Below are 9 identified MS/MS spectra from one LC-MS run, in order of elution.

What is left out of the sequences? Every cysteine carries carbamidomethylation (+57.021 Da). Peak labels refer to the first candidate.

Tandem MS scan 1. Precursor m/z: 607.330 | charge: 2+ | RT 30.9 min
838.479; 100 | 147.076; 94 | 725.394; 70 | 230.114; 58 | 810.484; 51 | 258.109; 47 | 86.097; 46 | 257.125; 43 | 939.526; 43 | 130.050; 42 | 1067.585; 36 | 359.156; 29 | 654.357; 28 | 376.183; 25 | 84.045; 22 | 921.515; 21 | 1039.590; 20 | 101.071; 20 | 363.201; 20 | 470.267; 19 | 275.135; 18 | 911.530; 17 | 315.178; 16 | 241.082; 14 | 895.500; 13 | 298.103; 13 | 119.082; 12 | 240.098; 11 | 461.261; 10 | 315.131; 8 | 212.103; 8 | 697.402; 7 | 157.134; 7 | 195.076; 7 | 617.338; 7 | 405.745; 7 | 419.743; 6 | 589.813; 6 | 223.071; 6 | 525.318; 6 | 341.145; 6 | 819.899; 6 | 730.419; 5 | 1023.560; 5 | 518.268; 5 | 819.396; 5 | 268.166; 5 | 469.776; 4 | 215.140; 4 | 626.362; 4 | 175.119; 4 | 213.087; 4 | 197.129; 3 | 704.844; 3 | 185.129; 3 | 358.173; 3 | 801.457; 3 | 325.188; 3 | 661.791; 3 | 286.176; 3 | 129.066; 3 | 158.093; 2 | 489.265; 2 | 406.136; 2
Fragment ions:
84.045,imm E-H2O
86.097,imm L/I
101.071,imm Q
129.066,y1-H2O
130.050,y1-NH3
147.076,y1
157.134,AI-CO internal
185.129,AI internal
197.129,IT-H2O internal
212.103,TQ-H2O internal
215.140,IT internal
230.114,TQ internal
257.125,y2-H2O
258.109,y2-NH3
268.166,AIT-H2O internal
275.135,y2
286.176,AIT internal
315.178,b3
358.173,y3-H2O
359.156,y3-NH3
363.201,b7++
376.183,y3
419.743,b8++
461.261,b9-H2O++
470.267,b9++
489.265,y4
525.318,b5
626.362,a6
654.357,b6
697.402,a7
725.394,b7
810.484,a8
838.479,b8
911.530,a9
921.515,b9-H2O
939.526,b9
1039.590,a10
1067.585,b10
Best hit: TGRPLEAITQQ
Estimated confidence: confident, 99%
Also possible: n/a
Protein's organism: Synechocystis sp.

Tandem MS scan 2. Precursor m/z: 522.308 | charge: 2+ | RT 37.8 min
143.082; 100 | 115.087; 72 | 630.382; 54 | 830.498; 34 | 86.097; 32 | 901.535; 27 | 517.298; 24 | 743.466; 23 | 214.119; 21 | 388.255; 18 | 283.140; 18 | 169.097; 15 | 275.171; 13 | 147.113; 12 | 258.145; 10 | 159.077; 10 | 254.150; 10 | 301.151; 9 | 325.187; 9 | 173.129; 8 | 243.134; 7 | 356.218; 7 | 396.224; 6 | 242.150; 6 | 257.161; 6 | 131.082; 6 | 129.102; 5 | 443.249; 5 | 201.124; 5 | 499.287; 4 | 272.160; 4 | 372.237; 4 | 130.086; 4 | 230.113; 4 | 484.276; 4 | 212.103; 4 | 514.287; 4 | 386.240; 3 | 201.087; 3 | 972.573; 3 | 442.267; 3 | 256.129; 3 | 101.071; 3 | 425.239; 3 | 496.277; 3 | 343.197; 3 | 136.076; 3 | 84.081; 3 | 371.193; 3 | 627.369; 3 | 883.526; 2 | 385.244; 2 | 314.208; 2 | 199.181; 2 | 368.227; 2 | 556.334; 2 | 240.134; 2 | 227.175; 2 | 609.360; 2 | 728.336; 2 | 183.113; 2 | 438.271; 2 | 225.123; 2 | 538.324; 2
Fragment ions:
84.081,imm K-NH3
86.097,imm L/I
101.071,imm Q
115.087,a2
129.102,y1-H2O
130.086,y1-NH3
131.082,AS-CO internal
143.082,b2
147.113,y1
159.077,AS internal
173.129,SI-CO internal
183.113,SI-H2O internal
199.181,IL-CO internal
201.124,SI internal
212.103,AAS-H2O internal
214.119,b3
225.123,LE-H2O internal
227.175,IL internal
230.113,AAS internal
242.150,LQ internal
243.134,LE internal
254.150,ASI-H2O internal
257.161,y2-H2O
258.145,y2-NH3
272.160,ASI internal
275.171,y2
283.140,b4-H2O
301.151,b4
314.208,SIL internal
343.197,AASI internal
356.218,ILE internal
371.193,ELQ internal
372.237,y6++
385.244,ASIL internal
388.255,y3
396.224,b5-H2O
442.267,y8-H2O++
443.249,SILE internal
484.276,LELQ internal
499.287,y4-H2O
517.298,y4
630.382,y5
743.466,y6
830.498,y7
883.526,y8-H2O
901.535,y8
972.573,y9
Best hit: AAASILELQK
Estimated confidence: confident, 99%
Also possible: n/a
Protein's organism: Synechocystis sp.

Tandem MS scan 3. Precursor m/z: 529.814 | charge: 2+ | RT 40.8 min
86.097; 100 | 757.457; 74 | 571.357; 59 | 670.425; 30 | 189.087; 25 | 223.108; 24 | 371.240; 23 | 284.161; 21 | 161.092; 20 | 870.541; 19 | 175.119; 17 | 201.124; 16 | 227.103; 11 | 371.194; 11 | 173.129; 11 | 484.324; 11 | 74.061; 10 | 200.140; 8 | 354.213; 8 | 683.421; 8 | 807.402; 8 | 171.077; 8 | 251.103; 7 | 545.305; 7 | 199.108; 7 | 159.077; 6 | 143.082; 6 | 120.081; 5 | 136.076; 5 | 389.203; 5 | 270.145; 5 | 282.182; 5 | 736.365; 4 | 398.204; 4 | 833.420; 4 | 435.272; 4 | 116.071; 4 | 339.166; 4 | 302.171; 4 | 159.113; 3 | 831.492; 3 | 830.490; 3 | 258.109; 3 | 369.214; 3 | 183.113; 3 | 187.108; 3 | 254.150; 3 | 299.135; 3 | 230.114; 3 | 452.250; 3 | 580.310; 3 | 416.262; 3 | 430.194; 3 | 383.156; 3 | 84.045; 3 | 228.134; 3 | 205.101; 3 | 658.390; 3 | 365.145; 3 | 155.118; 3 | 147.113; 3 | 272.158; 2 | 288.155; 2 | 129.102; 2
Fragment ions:
74.061,a1
86.097,imm L/I
159.113,SV-CO internal
161.092,a2
171.077,b2-H2O
173.129,SL-CO internal
175.119,y1
183.113,SL-H2O internal
187.108,SV internal
189.087,b2
201.124,SL internal
270.145,SLS-H2O internal
284.161,b3-H2O
288.155,SLS internal
302.171,b3
354.213,y3-NH3
371.194,b4-H2O
371.240,y3
389.203,b4
484.324,y4
571.357,y5
670.425,y6
757.457,y7
870.541,y8
Best hit: TSLSVSIPVR
Estimated confidence: confident, 99%
Also possible: n/a
Protein's organism: Synechocystis sp.

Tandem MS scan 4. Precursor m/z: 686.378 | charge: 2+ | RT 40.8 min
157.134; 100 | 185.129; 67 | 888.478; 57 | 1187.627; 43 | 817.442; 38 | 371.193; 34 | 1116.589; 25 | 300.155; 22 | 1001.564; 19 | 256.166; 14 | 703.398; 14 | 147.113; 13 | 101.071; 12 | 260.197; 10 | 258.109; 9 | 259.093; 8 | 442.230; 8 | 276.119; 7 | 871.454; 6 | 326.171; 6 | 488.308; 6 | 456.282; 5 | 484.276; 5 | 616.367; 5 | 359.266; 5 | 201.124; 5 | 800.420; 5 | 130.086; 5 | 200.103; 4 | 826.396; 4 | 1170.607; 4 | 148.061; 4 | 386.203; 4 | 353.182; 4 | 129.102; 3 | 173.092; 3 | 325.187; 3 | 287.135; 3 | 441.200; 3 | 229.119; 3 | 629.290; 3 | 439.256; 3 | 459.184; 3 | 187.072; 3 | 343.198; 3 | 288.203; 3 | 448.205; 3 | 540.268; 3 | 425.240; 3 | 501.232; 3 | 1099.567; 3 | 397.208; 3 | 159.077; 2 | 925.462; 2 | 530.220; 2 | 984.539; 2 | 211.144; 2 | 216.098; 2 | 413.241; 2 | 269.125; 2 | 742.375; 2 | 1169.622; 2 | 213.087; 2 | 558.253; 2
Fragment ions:
101.071,imm Q
129.102,y1-H2O
130.086,y1-NH3
147.113,y1
157.134,a2
185.129,b2
187.072,AD internal
201.124,DL-CO internal
216.098,SQ internal
229.119,DL internal
256.166,b3
258.109,QE internal
260.197,y2
300.155,IAD internal
343.198,y6-H2O++
353.182,b4-H2O
359.266,y3
371.193,b4
413.241,IADL internal
456.282,a5
459.184,NSQE internal
484.276,b5
488.308,y4
616.367,y5
703.398,y6
800.420,y7-NH3
817.442,y7
871.454,y8-NH3
888.478,y8
984.539,y9-NH3
1001.564,y9
1099.567,y10-NH3
1116.589,y10
1169.622,y11-H2O
1170.607,y11-NH3
1187.627,y11
Best hit: AIADLANSQEVLK
Estimated confidence: confident, 99%
Also possible: n/a
Protein's organism: Synechocystis sp.
Looks chimeric with: ASQVDPDLVTAQE (2+, m/z 686.83): y1 148.061, b2 159.077, y2 276.119, b3 287.135, b4 386.203, y4 448.205, b5 501.232, b8 826.396, b9 925.462

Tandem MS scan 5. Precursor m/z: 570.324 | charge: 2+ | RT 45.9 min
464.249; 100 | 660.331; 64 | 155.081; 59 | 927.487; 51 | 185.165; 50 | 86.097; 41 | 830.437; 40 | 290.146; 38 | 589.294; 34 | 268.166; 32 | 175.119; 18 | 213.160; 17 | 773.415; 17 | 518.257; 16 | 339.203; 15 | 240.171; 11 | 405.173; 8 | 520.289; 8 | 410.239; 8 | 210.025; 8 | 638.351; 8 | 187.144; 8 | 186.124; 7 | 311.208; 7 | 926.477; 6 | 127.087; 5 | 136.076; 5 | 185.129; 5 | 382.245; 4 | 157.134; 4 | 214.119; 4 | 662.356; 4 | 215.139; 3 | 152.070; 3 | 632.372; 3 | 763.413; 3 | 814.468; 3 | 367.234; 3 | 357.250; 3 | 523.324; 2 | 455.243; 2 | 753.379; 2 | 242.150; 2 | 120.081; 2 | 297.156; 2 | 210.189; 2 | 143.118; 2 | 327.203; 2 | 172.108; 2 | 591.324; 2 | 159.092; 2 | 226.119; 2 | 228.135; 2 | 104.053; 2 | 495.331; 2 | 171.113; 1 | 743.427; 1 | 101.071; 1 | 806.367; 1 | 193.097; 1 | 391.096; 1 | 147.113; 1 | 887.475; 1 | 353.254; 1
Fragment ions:
86.097,imm L/I
127.087,PG-CO internal
143.118,GI-CO internal
155.081,PG internal
157.134,IA-CO internal
171.113,GI internal
175.119,y1
185.129,IA internal
185.165,a2
213.160,b2
242.150,GIA internal
268.166,LPG internal
290.146,y2
339.203,PGIA internal
367.234,b4
405.173,y3
410.239,PGIAA internal
455.243,y9-H2O++
464.249,y9++
518.257,y4
523.324,PGIAAL internal
589.294,y5
660.331,y6
773.415,y7
830.437,y8
927.487,y9
Best hit: VLPGIAALDDR
Estimated confidence: confident, 99%
Also possible: n/a
Protein's organism: Synechocystis sp.

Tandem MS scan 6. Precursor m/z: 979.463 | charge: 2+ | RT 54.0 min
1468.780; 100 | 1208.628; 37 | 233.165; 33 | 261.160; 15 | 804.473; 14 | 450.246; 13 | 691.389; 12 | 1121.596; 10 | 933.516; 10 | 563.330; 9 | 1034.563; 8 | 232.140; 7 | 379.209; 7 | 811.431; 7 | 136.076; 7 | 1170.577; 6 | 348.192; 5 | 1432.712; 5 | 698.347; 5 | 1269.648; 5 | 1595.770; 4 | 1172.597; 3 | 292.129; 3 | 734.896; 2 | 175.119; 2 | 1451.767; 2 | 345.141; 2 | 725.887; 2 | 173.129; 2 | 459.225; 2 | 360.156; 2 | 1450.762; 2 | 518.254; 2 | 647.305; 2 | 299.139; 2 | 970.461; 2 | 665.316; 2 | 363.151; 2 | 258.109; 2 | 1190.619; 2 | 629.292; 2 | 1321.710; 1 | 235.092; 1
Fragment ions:
136.076,imm Y
173.129,a2
235.092,y2
345.141,y3-H2O
363.151,y3
698.347,b6
811.431,b7
970.461,parent-H2O++
1170.577,b10
1269.648,b11
1432.712,b12
1595.770,b13
Best hit: SIPREDIPFDVYYQTD
Estimated confidence: fairly confident, 90%
Also possible: n/a
Protein's organism: Synechocystis sp.

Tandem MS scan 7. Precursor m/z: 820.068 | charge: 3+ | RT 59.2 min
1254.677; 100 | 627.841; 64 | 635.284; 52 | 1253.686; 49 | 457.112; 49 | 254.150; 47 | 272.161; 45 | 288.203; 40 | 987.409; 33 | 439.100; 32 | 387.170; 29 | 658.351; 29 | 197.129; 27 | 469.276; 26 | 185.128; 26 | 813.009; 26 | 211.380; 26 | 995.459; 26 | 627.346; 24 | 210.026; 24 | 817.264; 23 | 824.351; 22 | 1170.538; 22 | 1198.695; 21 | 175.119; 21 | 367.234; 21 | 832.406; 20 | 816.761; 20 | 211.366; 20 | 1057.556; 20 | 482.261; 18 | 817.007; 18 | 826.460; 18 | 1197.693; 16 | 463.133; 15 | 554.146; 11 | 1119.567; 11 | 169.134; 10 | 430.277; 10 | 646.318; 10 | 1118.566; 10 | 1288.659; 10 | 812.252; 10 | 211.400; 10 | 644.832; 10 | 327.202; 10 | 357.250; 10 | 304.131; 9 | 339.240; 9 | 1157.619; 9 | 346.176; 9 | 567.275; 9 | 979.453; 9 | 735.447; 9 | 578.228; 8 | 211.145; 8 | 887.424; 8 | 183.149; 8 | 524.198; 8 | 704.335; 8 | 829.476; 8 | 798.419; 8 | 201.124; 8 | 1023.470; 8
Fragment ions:
175.119,y1
430.277,y4
644.832,y12++
646.318,b5
979.453,y9
1023.470,b8
1170.538,b9
1288.659,y12
Best hit: RMPNFFETFPVIM(+15.99)TDADGVVR
Estimated confidence: fairly confident, 90%
Also possible: n/a
Protein's organism: Synechocystis sp.

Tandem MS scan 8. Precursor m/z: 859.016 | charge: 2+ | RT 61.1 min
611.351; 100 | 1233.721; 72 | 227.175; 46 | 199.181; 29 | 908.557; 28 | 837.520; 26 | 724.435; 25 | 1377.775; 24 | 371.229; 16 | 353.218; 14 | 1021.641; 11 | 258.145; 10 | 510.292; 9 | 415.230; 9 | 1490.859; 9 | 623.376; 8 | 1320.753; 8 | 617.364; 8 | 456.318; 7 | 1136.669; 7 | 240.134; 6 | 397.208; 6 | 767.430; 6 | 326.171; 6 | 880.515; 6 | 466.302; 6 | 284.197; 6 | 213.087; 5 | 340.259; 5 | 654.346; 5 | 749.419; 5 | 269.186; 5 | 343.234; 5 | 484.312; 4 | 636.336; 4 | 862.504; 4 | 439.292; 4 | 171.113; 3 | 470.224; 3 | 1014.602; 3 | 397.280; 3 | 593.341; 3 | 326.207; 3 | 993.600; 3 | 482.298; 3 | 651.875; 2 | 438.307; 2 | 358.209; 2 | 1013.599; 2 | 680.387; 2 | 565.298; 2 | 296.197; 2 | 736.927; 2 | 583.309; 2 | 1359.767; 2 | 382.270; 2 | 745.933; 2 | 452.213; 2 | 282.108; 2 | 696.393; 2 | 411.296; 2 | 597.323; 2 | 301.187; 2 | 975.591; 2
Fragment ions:
171.113,LG internal
199.181,a2
213.087,PD internal
227.175,b2
240.134,LGS-H2O internal
258.145,LGS internal
284.197,LLG internal
301.187,y3
326.171,PDL internal
340.259,b3
358.209,y4
371.229,LLGS internal
397.208,PDLA internal
397.280,b4
411.296,LALI internal
415.230,y5
456.318,a5
466.302,b5-H2O
484.312,b5
510.292,PDLAL internal
611.351,y7
617.364,y13++
623.376,PDLALI internal
651.875,y14-H2O++
680.387,y15-H2O++
696.393,b7
724.435,y8
736.927,y16-H2O++
745.933,y16++
837.520,y9
862.504,b9-H2O
880.515,b9
908.557,y10
975.591,b10-H2O
993.600,b10
1021.641,y11
1136.669,y12
1233.721,y13
1320.753,y14
1359.767,y15-H2O
1377.775,y15
1490.859,y16
Best hit: ILLGSPDLALIPVGGGPK
Estimated confidence: confident, 99%
Also possible: n/a
Protein's organism: Synechocystis sp.

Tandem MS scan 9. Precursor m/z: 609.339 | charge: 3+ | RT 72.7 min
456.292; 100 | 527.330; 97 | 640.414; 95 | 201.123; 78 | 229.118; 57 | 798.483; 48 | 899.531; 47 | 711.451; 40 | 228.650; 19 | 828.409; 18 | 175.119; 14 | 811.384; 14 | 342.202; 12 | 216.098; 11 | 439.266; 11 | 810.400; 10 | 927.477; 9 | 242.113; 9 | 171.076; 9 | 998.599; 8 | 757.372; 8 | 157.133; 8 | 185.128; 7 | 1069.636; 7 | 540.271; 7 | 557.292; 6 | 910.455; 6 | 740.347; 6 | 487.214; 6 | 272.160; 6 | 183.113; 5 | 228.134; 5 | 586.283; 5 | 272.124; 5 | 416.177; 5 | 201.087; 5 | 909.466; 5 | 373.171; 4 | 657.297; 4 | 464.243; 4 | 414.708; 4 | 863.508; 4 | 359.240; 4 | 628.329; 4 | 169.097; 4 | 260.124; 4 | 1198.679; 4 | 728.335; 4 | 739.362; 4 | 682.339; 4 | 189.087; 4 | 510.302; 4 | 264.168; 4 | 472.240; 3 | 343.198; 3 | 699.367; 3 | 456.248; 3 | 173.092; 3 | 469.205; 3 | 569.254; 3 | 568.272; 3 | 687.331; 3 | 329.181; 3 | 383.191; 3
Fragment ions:
157.133,AI-CO internal
169.097,AP internal
171.076,TS-H2O internal
173.092,TA internal
175.119,y1
185.128,AI internal
189.087,TS internal
201.087,AE internal
201.123,a2
216.098,NT internal
228.134,LN internal
228.650,y4++
229.118,b2
242.113,TSA-H2O internal
260.124,TSA internal
264.168,y5++
272.124,AEA internal
272.160,AVT internal
329.181,LNT internal
342.202,b3
343.198,SAIA internal
359.240,y3
373.171,TAEA internal
416.177,NTAE internal
439.266,y4-NH3
456.248,b4
456.292,y4
510.302,y5-NH3
527.330,y5
540.271,b5-NH3
557.292,b5
628.329,b6
640.414,y6
711.451,y7
739.362,b7-H2O
740.347,b7-NH3
757.372,b7
798.483,y8
810.400,b8-H2O
811.384,b8-NH3
828.409,b8
899.531,y9
909.466,b9-H2O
910.455,b9-NH3
927.477,b9
998.599,y10
1069.636,y11
1198.679,y12
Best hit: DLLNTAEAVTSAIAPALR
Estimated confidence: confident, 99%
Also possible: n/a
Protein's organism: Synechocystis sp.

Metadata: The sample was taken from Synechocystis sp. PCC 6803 substr. GT-I. Recorded for this sample: strain: PCC 6803 substrain GT-I; material: cells; medium: BG-11; setting: turbidostat photobioreactor, artificial day-night light regime, 7% CO2. Proteolysis: trypsin. Instrument = Q Exactive HF; fragmentation = HCD.